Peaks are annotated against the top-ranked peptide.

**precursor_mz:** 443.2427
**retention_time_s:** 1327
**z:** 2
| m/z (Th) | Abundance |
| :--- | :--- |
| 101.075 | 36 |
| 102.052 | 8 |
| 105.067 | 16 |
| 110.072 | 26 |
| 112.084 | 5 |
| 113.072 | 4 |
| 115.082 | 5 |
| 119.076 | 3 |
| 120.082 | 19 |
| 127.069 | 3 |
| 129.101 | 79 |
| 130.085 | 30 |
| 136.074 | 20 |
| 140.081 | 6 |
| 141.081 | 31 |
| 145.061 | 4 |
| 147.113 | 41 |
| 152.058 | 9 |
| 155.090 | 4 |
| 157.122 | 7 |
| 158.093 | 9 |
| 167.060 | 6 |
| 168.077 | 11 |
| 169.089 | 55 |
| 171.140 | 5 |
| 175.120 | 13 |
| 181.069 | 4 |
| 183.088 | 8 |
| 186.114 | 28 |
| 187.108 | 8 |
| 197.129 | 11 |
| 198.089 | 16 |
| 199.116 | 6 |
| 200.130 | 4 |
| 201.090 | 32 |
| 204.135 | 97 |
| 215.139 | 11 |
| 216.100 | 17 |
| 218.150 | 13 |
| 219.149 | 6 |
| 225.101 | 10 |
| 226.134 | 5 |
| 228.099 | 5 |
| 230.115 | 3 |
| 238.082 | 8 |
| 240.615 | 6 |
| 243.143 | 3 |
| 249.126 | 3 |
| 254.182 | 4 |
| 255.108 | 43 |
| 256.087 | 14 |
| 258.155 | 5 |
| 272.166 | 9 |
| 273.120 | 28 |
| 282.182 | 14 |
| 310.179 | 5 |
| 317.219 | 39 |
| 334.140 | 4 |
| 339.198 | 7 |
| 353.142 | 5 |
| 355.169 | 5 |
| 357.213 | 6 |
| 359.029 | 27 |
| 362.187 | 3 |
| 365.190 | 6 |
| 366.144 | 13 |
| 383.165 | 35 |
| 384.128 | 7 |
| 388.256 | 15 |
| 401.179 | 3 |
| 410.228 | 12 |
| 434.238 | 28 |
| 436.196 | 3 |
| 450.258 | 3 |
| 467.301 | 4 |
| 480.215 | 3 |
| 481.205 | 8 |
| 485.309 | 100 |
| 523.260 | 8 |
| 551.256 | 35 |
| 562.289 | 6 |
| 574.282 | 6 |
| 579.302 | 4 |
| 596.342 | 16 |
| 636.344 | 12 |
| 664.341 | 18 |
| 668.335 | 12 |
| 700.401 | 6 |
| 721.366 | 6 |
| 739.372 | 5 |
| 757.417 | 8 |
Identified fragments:
* 130.085 = y1-NH3
* 145.061 = int. GS
* 147.113 = y1
* 158.093 = a2
* 168.077 = b2-H2O
* 187.108 = y2-NH3
* 198.089 = int. SQ-H2O
* 204.135 = y2
* 216.100 = int. SQ
* 255.108 = b3-H2O
* 273.120 = b3
* 282.182 = int. PAI
* 317.219 = y3
* 383.165 = b4-H2O
* 388.256 = y4
* 401.179 = b4
* 434.238 = precursor-H2O++
* 481.205 = b5-NH3
* 485.309 = y5
* 551.256 = b6-H2O
* 596.342 = y6-NH3
* 664.341 = b7-H2O
* 700.401 = y7
* 721.366 = b8-H2O
* 739.372 = b8
* 757.417 = y8
Peptide call: QGSQPAIGK
Confidence: very strong
Alternative assignments: none close
Modifications: none; Molecular formula: C37H64N12O13; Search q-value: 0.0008; Stretches of unproven order: none

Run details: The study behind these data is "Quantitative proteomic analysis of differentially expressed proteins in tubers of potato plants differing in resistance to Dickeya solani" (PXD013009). Species: Solanum tuberosum. Recorded for this sample: material: tuber tissue. The protease used was trypsin. Instrument of acquisition: Q Exactive.